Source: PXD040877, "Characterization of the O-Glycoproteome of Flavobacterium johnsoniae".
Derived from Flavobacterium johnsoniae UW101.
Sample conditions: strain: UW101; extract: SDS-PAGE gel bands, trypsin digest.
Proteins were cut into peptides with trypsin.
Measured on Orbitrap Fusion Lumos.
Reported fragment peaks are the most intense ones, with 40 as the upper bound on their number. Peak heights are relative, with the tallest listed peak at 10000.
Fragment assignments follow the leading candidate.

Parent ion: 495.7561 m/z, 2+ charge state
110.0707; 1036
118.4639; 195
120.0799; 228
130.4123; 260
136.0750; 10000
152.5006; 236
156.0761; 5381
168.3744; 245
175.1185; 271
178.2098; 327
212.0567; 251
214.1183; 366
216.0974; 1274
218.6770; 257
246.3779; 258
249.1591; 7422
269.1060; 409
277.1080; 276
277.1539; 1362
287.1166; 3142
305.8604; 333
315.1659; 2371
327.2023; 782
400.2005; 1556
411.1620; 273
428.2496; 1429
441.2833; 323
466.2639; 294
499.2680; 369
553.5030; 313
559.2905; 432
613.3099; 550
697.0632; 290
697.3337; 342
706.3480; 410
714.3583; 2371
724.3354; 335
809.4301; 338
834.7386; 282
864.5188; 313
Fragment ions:
m/z 110.07: imm. H
m/z 136.08: imm. Y
m/z 156.08: y1
m/z 214.12: internal NV
m/z 216.10: internal TN
m/z 249.16: a2
m/z 269.11: y2-H2O
m/z 277.15: b2
m/z 287.12: y2
m/z 315.17: internal TNV
m/z 327.20: internal NVL
m/z 400.20: y3
m/z 428.25: internal LTNV
m/z 499.27: y4
m/z 613.31: y5
m/z 697.33: y6-NH3
m/z 714.36: y6
m/z 809.43: y7-H2O
Peptide call: YLTNVLMH - very high, 99%
Chemical formula: C45H71N11O12S
Monoisotopic mass: 989.5004 Da
Backbone bonds with an ion: 6 of 7
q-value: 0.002
Observed mass: 989.498 Da
Specificity: one end was not made by the enzyme
Order taken from the database: Y1-L2